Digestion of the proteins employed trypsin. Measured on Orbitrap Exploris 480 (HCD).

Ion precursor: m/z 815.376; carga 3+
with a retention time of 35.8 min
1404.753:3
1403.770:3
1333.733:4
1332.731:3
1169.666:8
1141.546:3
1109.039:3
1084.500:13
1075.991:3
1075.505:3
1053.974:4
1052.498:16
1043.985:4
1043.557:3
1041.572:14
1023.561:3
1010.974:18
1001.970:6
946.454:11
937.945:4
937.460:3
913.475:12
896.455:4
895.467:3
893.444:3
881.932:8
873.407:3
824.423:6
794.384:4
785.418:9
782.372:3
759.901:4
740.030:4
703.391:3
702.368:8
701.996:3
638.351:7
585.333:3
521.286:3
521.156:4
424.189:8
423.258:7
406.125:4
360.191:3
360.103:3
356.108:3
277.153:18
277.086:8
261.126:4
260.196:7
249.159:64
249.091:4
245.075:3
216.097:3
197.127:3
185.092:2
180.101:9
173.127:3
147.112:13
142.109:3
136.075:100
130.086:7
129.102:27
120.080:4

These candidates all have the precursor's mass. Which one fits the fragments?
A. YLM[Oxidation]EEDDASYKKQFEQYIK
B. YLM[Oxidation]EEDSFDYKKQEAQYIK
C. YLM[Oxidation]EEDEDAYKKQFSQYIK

Answer C: YLM[Oxidation]EEDEDAYKKQFSQYIK.

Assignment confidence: firm, 99%
Annotated peaks: 136.075 [imm. Y]; 249.159 [a2]; 129.102 [y1-H2O]; 277.153 [b2]; 1010.974 [y16²⁺]; 1052.498 [y17-CH4SO²⁺]; 1041.572 [y8]; 1084.500 [y17²⁺]; 147.112 [y1]; 913.475 [y7]; 946.454 [y15²⁺]; 785.418 [y6]; 277.086 [int. M[Oxidation]E]; 881.932 [y14²⁺]; 1169.666 [y9]; 424.189 [b3]; 130.086 [y1-NH3]; 260.196 [y2]; 423.258 [y3]; 638.351 [y5]; 824.423 [y13²⁺]; 1001.970 [y16-H2O²⁺]; 249.091 [int. M[Oxidation]E-CO]; 937.945 [y15-NH3²⁺]; 896.455 [y7-NH3]; 406.125 [int. M[Oxidation]EE]; 521.156 [int. M[Oxidation]EED]; 759.901 [y12²⁺]; 261.126 [int. LM[Oxidation]]; 1333.733 [y10+i]; 120.080 [imm. F]; 895.467 [y7-H2O]; 1023.561 [y8-H2O]; 360.191 [b3-CH4SO]; 1332.731 [y10]; 521.286 [y8²⁺]; 245.075 [int. ED]; 1075.991 [y17-NH3²⁺]; 216.097 [int. SQ]; 360.103 [int. DED]; 937.460 [y15-H2O²⁺]; 585.333 [y9²⁺]; 1403.770 [y11]